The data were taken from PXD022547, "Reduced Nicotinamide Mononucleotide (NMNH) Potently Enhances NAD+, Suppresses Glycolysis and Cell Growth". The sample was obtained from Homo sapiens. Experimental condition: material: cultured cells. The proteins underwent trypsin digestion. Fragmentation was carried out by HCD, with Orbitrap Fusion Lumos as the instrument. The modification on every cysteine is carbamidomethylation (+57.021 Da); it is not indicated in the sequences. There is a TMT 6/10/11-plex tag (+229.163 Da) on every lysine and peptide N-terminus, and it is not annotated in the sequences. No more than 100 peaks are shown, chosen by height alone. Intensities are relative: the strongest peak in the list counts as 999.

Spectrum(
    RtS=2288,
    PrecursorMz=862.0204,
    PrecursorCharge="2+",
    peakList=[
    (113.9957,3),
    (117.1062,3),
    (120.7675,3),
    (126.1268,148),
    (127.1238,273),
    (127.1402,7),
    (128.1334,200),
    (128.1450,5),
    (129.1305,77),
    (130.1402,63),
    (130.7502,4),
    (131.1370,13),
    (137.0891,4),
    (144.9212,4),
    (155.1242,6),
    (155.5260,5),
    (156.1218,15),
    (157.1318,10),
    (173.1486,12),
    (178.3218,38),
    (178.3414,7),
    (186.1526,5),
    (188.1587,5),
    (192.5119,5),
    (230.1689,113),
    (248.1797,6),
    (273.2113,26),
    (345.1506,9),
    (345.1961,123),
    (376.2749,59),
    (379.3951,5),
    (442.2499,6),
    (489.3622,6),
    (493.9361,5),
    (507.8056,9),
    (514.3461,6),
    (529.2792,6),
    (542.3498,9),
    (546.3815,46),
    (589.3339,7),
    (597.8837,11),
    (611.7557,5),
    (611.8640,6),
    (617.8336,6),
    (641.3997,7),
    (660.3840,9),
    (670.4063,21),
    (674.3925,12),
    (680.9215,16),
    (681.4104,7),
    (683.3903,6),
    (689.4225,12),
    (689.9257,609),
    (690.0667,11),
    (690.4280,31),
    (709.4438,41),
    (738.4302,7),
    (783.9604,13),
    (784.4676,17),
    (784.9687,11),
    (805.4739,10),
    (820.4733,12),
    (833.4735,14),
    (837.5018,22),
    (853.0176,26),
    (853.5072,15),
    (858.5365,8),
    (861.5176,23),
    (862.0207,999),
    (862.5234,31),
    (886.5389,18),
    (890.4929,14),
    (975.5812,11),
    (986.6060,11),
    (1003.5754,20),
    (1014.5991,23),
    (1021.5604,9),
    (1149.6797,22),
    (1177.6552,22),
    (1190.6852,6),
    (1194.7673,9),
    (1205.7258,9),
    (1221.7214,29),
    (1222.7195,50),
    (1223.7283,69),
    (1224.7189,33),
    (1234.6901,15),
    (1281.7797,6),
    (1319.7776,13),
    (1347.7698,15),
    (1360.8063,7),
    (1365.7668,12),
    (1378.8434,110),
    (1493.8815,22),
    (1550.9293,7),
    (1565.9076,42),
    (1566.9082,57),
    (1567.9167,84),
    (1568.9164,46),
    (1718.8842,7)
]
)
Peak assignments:
376.2749  y1
489.3622  y2
546.3815  y3
709.4438  y4
837.5018  y5
1194.7673  y6
597.8837  y6^2
641.3997  y7^2
1378.8434  y8
689.9257  y8^2
345.1961  b1
442.2499  b2
529.2792  b3
886.5389  b4
1014.5991  b5
507.8056  b5^2
1177.6552  b6
589.3339  b6^2
1234.6901  b7
1347.7698  b8
674.3925  b8^2
820.4733  y5-NH3
680.9215  y8-H2O^2
681.4104  y8-NH3^2
986.6060  a5
1319.7776  a8
853.0176  prec-H2O^2
853.5072  prec-NH3^2
862.0207  prec^2
542.3498  int. PSK
670.4063  int. PSKQ
833.4735  int. PSKQY
890.4929  int. PSKQYG
230.1689  cleaved tag
126.1268  reporter ion
127.1238  reporter ion
128.1334  reporter ion
129.1305  reporter ion
130.1402  reporter ion
131.1370  reporter ion
690.4280  y8^2 13C
862.5234  prec^2 13C
Proposed sequence: DPSKQYGLK
Reliability: near certain, 99%
Mods: only the fixed ones; Elemental formula: C70[13C]12H134N15[15N]3O21; Explained intensity: 79%; Cleavages seen: 8 of 8; Protein match: Proliferation-associated protein 2G4 (PA2G4, Q9UQ80); Residues whose order the peaks leave open: none